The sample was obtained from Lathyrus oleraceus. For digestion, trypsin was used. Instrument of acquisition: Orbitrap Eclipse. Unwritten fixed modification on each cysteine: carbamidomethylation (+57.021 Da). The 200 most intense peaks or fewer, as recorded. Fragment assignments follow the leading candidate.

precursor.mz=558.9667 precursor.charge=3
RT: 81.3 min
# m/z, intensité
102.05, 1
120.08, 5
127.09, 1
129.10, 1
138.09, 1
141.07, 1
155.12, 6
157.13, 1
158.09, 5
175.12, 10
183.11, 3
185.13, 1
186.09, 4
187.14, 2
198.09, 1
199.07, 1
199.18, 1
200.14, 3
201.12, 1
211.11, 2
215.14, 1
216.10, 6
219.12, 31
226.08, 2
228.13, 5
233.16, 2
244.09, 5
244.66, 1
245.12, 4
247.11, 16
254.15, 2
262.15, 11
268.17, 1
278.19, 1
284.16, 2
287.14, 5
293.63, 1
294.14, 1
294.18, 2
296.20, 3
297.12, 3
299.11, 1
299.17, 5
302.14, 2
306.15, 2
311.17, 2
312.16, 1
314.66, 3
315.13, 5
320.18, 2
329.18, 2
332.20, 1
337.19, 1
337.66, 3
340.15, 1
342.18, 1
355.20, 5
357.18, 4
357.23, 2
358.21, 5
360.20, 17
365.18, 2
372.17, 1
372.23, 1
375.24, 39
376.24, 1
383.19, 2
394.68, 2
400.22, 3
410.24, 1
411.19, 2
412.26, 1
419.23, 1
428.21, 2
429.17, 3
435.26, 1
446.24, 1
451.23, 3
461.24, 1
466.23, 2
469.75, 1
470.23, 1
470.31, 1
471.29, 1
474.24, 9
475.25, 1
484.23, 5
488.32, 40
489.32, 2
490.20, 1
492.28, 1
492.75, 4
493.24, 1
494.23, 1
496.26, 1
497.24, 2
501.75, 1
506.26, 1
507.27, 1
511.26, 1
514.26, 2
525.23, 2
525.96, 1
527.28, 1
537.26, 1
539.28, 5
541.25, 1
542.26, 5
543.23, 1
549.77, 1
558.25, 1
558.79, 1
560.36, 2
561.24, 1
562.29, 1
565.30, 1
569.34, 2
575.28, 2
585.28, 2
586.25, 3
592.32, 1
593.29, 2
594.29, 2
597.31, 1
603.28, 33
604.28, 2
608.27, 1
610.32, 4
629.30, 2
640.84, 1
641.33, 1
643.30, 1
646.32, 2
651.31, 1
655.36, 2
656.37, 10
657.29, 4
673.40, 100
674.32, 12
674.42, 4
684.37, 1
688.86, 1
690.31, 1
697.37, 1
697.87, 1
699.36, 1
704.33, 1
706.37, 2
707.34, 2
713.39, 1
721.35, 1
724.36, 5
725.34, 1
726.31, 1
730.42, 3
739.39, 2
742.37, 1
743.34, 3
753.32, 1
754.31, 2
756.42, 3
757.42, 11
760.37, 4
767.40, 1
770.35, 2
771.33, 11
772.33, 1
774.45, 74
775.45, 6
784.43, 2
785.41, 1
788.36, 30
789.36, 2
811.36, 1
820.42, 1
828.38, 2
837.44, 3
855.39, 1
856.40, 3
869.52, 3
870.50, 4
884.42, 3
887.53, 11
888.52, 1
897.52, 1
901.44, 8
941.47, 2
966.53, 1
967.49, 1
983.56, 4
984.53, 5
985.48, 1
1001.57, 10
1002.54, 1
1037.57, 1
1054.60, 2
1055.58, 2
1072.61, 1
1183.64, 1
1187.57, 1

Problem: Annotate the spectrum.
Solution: 175.12 [y1] | 262.15 [y2] | 375.24 [y3] | 488.32 [y4] | 244.66 [y4^2+] | 673.40 [y6] | 774.45 [y7] | 887.53 [y8] | 1001.57 [y9] | 1072.61 [y10] | 247.11 [b2] | 360.20 [b3] | 474.24 [b4] | 603.28 [b5] | 674.32 [b6] | 788.36 [b7] | 901.44 [b8] | 1187.57 [b11] | 158.09 [y1-NH3] | 245.12 [y2-NH3] | 357.23 [y3-H2O] | 358.21 [y3-NH3] | 470.31 [y4-H2O] | 471.29 [y4-NH3] | 656.37 [y6-NH3] | 757.42 [y7-NH3] | 869.52 [y8-H2O] | 870.50 [y8-NH3] | 435.26 [y8-H2O^2+] | 983.56 [y9-H2O] | 492.28 [y9-H2O^2+] | 1054.60 [y10-H2O] | 1055.58 [y10-NH3] | 1183.64 [y11-H2O] | 183.11 [b2-CH4SO] | 296.20 [b3-CH4SO] | 342.18 [b3-H2O] | 539.28 [b5-CH4SO] | 586.25 [b5-NH3] | 610.32 [b6-CH4SO] | 657.29 [b6-NH3] | 724.36 [b7-CH4SO] | 770.35 [b7-H2O] | 771.33 [b7-NH3] | 837.44 [b8-CH4SO] | 884.42 [b8-NH3] | 219.12 [a2] | 332.20 [a3] | 446.24 [a4] | 575.28 [a5] | 646.32 [a6] | 760.37 [a7] | 157.13 [int. AI-CO] | 185.13 [int. AI] | 186.09 [int. AN] | 187.14 [int. LT-CO] | 198.09 [int. TN-H2O] | 200.14 [int. LN-CO] | 201.12 [int. LS] | 215.14 [int. LT] | 216.10 [int. TN] | 226.08 [int. NE-H2O] | 228.13 [int. LN] | 244.09 [int. NE] | 287.14 [int. TNA] | 297.12 [int. NEA-H2O] | 299.17 [int. ANL] | 311.17 [int. NLT-H2O] | 315.13 [int. NEA] | 329.18 [int. NLT] | 357.18 [int. LNE] | 400.22 [int. ANLT] | 412.26 [int. NAIL] | 428.21 [int. LNEA] | 429.17 [int. NEAN] | 102.05 [E immonium] | 376.24 [y3 isotope] | 489.32 [y4 isotope] | 604.28 [b5 isotope] | 772.33 [b7-NH3 isotope] | 775.45 [y7 isotope] | 789.36 [b7 isotope]

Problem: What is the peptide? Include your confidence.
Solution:
1. M(ox)VLNEANLTNAILSR - 99%

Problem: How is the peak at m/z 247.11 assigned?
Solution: m/z 247.11 is assigned as b2, that is, the first 2 residues (MV), charge 1+.

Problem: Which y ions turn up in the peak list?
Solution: y1, y2, y3, y4, y6, y7, y8, y9 and y10.

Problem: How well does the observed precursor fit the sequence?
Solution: The m/z calculates to 558.9663, so the error is +0.7 ppm.

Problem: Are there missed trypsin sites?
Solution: It has none.